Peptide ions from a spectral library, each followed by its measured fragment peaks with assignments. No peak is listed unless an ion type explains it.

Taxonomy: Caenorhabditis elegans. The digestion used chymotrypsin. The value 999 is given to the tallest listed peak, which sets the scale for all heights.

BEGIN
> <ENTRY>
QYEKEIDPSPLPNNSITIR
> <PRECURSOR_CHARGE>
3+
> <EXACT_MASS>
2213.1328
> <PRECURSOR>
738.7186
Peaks
175.12  34 = y1 | 183.15  86 = int. PL-CO | 185.09  27 = int. PS | 211.14  29 = int. PL | 212.10  58 = int. PN |
264.13  36 = a2 | 389.25  36 = y3 | 413.18  23 = int. PNNS | 502.34  27 = y4 | 585.28  23 = b10-H2O++ |
589.37  45 = y5 | 661.29  39 = b5-NH3 | 703.41  79 = y6 | 774.37  34 = b6-NH3 | 791.40  27 = b6 |
800.43  24 = y7-NH3 | 817.46  137 = y7 | 888.41  69 = b7-H2O | 906.42  53 = b7 | 914.51  999 = y8 |
985.47  32 = b8-H2O | 1027.59  50 = y9 | 1072.50  87 = b9-H2O | 1090.51  46 = b9 | 1124.65  181 = y10 |
1308.73  23 = y12
END
Confidence in the match: very strong

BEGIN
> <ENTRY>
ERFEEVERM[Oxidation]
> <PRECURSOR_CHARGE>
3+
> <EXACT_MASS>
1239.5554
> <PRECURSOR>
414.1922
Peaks
120.08  440 = imm(F) | 258.16  369 = a2 | 268.14  710 = b2-H2O | 286.15  522 = b2 | 322.15  292 = y2 |
387.20  952 = y3-CH4SO | 433.19  341 = y3-H2O | 433.22  169 = b3 | 451.20  999 = y3 | 486.27  592 = y4-CH4SO |
534.27  462 = a4 | 544.25  386 = b4-H2O | 550.26  358 = y4 | 562.26  656 = b4 | 663.31  445 = a5 |
673.29  170 = b5-H2O | 691.30  657 = b5
END
Confidence in the match: very strong

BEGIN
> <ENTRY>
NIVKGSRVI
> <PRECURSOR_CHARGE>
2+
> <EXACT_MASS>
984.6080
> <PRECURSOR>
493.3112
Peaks
200.14  999 = a2 | 211.11  32 = b2-NH3 | 228.13  436 = b2 | 228.17  57 = int. VK | 301.16  26 = int. GSR |
310.18  18 = b3-NH3 | 327.20  65 = b3 | 429.26  29 = int. KGSR | 436.29  22 = y8++ | 474.30  40 = y4 |
531.33  699 = y5 | 642.39  100 = y6-NH3 | 659.42  875 = y6 | 741.46  40 = y7-NH3 | 755.45  26 = b7 |
758.49  895 = y7
END
Confidence in the match: very strong

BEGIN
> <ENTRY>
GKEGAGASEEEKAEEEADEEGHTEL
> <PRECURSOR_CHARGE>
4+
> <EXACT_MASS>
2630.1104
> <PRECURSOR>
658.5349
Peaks
186.12  879 = b2 | 217.08  586 = int. SE | 241.08  529 = int. EE-H2O | 245.08  543 = int. DE | 259.09  503 = int. EE |
425.18  663 = int. EGHT | 538.26  522 = y5-H2O | 556.27  852 = y5 | 571.29  914 = b7 | 587.27  419 = b12++ |
667.31  476 = y6-H2O | 685.32  939 = y6 | 787.36  529 = b9 | 796.35  646 = y7-H2O | 814.36  762 = y7 |
916.41  495 = b10 | 929.39  910 = y8 | 1045.45  999 = b11 | 1244.58  460 = b13 | 1373.62  799 = b14 |
1502.67  871 = b15 | 1631.71  932 = b16 | 1817.77  602 = b18
END
Confidence in the match: very strong

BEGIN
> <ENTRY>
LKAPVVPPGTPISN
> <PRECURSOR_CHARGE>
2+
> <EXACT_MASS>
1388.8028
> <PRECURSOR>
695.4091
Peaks
133.06  94 = y1 | 169.13  59 = int. PV-CO | 183.15  183 = int. PI-CO | 197.13  131 = int. PV | 203.07  161 = y2-NH3 |
211.14  127 = int. PI | 220.09  261 = y2 | 242.19  89 = b2 | 268.17  105 = int. APV | 296.20  125 = b3-NH3 |
298.18  79 = int. PIS | 313.22  67 = b3 | 353.18  208 = int. PPGT | 367.24  130 = int. APVV | 413.20  56 = y4-NH3 |
430.23  252 = y4 | 563.32  179 = int. PPGTPI | 580.42  65 = a6 | 590.40  42 = b6-H2O | 608.41  311 = b6 |
685.35  127 = y7 | 764.40  126 = y8-H2O | 782.41  999 = y8 | 932.59  50 = a10 | 942.58  55 = b10-H2O |
960.59  168 = b10
END
Confidence in the match: very strong